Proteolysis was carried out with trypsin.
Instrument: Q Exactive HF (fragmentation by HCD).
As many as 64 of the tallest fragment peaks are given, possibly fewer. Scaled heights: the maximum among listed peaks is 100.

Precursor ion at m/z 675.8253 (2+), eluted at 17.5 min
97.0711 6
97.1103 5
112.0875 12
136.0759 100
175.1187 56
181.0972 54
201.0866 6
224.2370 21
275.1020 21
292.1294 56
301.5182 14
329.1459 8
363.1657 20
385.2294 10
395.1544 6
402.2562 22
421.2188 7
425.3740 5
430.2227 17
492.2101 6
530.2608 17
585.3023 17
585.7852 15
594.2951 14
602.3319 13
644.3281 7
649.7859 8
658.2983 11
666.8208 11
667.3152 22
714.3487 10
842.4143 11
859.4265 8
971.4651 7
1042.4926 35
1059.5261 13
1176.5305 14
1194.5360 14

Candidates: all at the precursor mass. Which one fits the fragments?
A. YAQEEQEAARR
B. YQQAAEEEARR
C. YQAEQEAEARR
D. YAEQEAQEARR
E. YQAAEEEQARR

C (YQAEQEAEARR). The matched b and y ions number 9 for A, 7 for B, 12 for C, 7 for D and 8 for E.

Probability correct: 99%
Identified fragments: imm R-NH3 (112.0875), imm Y (136.0759), y1 (175.1187), int(AE) (201.0866), b2-NH3 (275.1020), b2 (292.1294), int(QAE) (329.1459), b3 (363.1657), y3-NH3 (385.2294), y3 (402.2562), y7-H2O^2 (421.2188), y7^2 (430.2227), b4 (492.2101), y9^2 (530.2608), y5-NH3 (585.3023), y10-NH3^2 (585.7852), y10^2 (594.2951), y5 (602.3319), prec-H2O^2 (666.8208), prec-NH3^2 (667.3152), y6-NH3 (714.3487), y7-NH3 (842.4143), y7 (859.4265), y8-NH3 (971.4651), y9-NH3 (1042.4926), y9 (1059.5261), b10 (1176.5305)